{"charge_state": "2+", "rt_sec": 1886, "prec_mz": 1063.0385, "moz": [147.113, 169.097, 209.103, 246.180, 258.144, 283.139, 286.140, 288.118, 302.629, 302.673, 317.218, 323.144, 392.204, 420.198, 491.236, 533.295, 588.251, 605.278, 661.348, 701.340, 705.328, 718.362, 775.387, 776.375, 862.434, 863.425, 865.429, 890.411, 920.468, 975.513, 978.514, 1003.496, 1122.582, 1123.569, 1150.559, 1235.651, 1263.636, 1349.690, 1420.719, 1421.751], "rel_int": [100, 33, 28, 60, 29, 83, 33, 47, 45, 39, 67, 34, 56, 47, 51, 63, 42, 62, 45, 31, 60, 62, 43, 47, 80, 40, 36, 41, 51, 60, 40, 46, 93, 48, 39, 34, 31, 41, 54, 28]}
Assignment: DGIPANHANIFLSNGASEAVK
How sure: very strong
Elemental formula: C92H145N27O31
Cleavages seen: 13 of 20
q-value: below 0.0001
Fragment matches: [(147.11, "y1"), (246.18, "y2"), (317.22, "y3"), (533.30, "y5"), (661.35, "y7"), (775.39, "y8"), (862.43, "y9"), (975.51, "y10"), (1122.58, "y11"), (1235.65, "y12"), (1349.69, "y13"), (1420.72, "y14"), (920.47, "y18(2+)"), (286.14, "b3"), (705.33, "b7"), (776.38, "b8"), (890.41, "b9"), (1003.50, "b10"), (1150.56, "b11"), (1263.64, "b12"), (863.43, "y17-NH3(2+)"), (258.14, "a3"), (169.10, "PA internal"), (209.10, "HA internal"), (283.14, "PAN internal"), (288.12, "ASE internal"), (323.14, "ANH internal"), (420.20, "PANH internal"), (491.24, "PANHA internal"), (605.28, "PANHAN internal")]

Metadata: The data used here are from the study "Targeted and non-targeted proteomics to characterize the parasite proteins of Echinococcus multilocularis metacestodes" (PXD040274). Sampled organism(s): Echinococcus multilocularis. Cleavage enzyme: trypsin. Fragmentation = HCD.